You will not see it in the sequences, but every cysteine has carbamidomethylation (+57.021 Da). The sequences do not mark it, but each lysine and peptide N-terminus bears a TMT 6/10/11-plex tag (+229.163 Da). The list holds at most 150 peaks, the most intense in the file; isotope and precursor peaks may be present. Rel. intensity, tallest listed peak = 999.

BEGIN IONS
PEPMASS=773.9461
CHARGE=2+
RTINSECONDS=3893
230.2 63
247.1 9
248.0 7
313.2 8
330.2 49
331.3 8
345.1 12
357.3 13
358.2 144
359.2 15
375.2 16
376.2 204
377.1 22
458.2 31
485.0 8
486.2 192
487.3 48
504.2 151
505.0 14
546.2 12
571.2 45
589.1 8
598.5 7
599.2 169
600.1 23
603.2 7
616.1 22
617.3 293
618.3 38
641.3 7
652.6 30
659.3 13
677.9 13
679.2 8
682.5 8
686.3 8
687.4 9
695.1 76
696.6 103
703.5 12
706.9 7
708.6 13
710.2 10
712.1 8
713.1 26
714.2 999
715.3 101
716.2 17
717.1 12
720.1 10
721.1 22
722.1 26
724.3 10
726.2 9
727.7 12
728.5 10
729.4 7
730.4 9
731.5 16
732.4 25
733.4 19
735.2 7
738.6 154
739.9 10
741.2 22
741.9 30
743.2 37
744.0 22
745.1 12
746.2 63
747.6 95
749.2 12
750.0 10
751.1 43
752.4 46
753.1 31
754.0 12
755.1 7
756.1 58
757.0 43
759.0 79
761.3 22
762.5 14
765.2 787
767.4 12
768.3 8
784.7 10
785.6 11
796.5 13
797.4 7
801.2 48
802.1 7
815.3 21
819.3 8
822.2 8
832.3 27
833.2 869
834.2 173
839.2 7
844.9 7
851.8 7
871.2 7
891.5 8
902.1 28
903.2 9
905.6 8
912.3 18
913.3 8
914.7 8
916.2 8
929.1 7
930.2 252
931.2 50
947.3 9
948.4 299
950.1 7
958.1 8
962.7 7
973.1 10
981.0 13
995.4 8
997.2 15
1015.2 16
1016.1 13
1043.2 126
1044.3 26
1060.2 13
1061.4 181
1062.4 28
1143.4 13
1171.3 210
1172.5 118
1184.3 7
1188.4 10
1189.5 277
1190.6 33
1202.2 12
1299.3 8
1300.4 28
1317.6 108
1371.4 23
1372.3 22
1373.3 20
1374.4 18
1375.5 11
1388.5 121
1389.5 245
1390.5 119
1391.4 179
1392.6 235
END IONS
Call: QQLDSELQK
Confidence: 99%
Mods: only the fixed ones; Elemental formula: C61[13C]8H117N15[15N]2O22; Intensity explained: 66%; Order taken from the database: none
Peaks accounted for: 376.2 y(1), 504.2 y(2), 617.3 y(3), 746.2 y(4), 833.2 y(5), 948.4 y(6), 1061.4 y(7), 1189.5 y(8), 486.2 b(2), 599.2 b(3), 714.2 b(4), 801.2 b(5), 930.2 b(6), 1043.2 b(7), 1171.3 b(8), 815.3 y(5)-H2O, 330.2 a(1), 458.2 a(2), 571.2 a(3), 358.2 b(1) or y(1)-H2O, 765.2 parent-H2O^2+, 377.1 y(1) isotope, 505.0 y(2) isotope, 600.1 b(3) isotope, 618.3 y(3) isotope, 715.3 b(4) isotope, 802.1 b(5) isotope, 834.2 y(5) isotope, 931.2 b(6) isotope, 1062.4 y(7) isotope, 1172.5 b(8) isotope, 1190.6 y(8) isotope

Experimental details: The sample originates from Mus musculus. For digestion, trypsin was used. Fragment ions were generated by CID. Fragment tolerance: 0.5 m/z.